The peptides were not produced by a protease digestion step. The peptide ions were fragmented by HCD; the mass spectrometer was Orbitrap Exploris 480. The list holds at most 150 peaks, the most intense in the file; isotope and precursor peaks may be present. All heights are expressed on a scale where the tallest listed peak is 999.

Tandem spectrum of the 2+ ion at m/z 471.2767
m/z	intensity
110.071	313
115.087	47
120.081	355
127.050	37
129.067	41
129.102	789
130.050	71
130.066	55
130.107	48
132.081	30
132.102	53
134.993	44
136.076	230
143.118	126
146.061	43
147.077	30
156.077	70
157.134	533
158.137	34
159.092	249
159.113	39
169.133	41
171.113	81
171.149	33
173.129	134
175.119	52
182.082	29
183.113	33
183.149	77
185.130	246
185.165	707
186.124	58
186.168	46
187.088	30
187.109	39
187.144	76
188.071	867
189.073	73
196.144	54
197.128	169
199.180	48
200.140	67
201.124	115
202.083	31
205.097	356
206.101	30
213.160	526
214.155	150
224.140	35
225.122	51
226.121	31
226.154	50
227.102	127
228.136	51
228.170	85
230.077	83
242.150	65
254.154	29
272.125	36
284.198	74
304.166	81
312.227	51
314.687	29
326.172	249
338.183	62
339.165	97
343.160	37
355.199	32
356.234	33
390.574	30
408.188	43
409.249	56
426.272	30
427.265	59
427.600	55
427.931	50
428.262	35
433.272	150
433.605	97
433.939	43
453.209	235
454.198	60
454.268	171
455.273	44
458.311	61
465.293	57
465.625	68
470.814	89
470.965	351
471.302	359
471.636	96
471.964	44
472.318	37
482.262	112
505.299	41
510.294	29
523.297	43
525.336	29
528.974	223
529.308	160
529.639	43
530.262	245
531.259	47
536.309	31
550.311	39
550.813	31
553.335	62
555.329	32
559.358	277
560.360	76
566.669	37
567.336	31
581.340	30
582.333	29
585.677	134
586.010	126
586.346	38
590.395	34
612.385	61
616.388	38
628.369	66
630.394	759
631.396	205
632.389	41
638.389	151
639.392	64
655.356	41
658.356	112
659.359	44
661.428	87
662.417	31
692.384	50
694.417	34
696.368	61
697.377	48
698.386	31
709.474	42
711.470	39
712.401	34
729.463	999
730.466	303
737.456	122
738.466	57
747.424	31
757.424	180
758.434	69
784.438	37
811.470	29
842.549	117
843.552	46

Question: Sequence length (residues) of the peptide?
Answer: 8 residues long.

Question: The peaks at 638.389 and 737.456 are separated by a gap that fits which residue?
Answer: The distance between the peaks is 99.067, which fits the residue mass of valine (V), 99.068.

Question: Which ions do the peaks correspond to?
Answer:
a2: 157.134
a2 13C: 158.137
imm. W: 159.092
b2: 185.130
y1-H2O: 187.088
y1: 205.097
y1 13C: 206.101
b3: 284.198
y2: 304.166
y4: 530.262
b6: 638.389
b6 13C: 639.392
y5: 658.356
y5 13C: 659.359
b7: 737.456
b7 13C: 738.466
y6: 757.424
y6 13C: 758.434

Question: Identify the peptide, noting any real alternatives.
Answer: ALVKPEVW, probability 95%
Probably co-isolated: VLVATVRAL/2 at m/z 471.31, with y1 132.102, b2 213.160, b3 312.227, y4 458.311, y5 559.358, y6 630.394, y7 729.463, y8 842.549